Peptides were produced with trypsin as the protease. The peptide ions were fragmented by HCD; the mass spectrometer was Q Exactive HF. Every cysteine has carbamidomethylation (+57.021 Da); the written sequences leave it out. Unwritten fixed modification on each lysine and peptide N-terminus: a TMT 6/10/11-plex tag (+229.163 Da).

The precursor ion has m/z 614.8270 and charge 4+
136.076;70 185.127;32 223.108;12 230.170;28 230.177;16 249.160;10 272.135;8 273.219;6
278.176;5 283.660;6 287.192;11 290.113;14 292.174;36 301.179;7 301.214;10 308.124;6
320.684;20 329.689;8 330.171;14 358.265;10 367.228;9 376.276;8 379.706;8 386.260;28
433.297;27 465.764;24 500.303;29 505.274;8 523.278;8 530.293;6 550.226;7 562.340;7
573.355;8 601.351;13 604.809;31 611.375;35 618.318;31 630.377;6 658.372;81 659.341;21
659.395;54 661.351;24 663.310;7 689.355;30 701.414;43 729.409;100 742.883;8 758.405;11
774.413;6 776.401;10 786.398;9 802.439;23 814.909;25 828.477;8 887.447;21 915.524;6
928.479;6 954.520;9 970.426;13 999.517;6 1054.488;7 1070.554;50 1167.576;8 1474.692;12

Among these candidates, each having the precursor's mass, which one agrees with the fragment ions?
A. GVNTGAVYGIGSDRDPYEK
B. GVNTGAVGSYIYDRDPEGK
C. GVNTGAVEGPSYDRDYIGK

Selected: B, GVNTGAVGSYIYDRDPEGK. b and y ions that find a matching peak: 10 for A, 20 for B and 11 for C.

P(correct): 0.99
Ion assignments: 376.28 (y1) | 433.30 (y2) | 562.34 (y3) | 659.40 (y4) | 774.41 (y5) | 465.76 (y6++) | 523.28 (y7++) | 604.81 (y8++) | 661.35 (y9++) | 742.88 (y10++) | 786.40 (y11++) | 814.91 (y12++) | 928.48 (y15++) | 287.19 (b1) | 386.26 (b2) | 500.30 (b3) | 601.35 (b4) | 658.37 (b5) | 729.41 (b6) | 828.48 (b7) | 954.52 (b9-H2O) | 358.27 (a2) | 573.36 (a4) | 630.38 (a5) | 701.41 (a6) | 272.14 (internal-DR) | 290.11 (internal-GSY-H2O) | 308.12 (internal-GSY) | 550.23 (internal-YDRD) | 136.08 (immonium Y) | 230.17 (whole tag)